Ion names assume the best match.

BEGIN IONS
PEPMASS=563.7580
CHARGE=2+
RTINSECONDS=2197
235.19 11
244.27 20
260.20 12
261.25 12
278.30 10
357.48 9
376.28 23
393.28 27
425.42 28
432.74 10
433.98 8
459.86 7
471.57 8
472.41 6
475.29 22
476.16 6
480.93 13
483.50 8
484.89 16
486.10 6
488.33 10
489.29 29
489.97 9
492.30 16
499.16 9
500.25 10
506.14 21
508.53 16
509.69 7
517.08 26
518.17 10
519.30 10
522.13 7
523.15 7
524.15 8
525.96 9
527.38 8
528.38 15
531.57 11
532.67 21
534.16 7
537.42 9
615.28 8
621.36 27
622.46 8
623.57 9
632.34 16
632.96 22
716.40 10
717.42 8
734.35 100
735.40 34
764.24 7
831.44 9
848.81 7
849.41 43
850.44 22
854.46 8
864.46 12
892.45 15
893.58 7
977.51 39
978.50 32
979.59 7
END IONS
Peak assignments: 235.19 (b_2) | 260.20 (y_2-H2O) | 278.30 (y_2) | 393.28 (y_3) | 475.29 (b_4-NH3) | 476.16 (b_4-NH3 isotope) | 489.29 (y_4-NH3 or b_8 2+) | 492.30 (b_4) | 506.14 (y_4) | 621.36 (b_5) | 622.46 (b_5 isotope) | 716.40 (b_6-H2O) | 734.35 (b_6) | 735.40 (b_6 isotope) | 764.24 (y_6) | 831.44 (b_7-H2O) | 849.41 (b_7) | 850.44 (b_7 isotope) | 892.45 (y_7) | 893.58 (y_7 isotope) | 977.51 (b_8)
Proposed sequence: FSKEEIDQM [0.99]
PTMs: none
Molecular formula: C48H75N11O18S
Monoisotopic mass: 1125.5012 Da
Error: +0.2 ppm
Matched intensity: 48%
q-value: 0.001
Measured neutral mass: 1125.501 Da

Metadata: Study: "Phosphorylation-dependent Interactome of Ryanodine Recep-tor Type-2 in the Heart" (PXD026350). Sample organism: Mus musculus. Sample conditions: material: heart ventricle lysate; treatment: anti-RyR2 antibody. The digest was prepared with trypsin. Instrument and fragmentation method: LTQ Orbitrap Discovery, CID. Fragment m/z values are accurate only to about 0.5.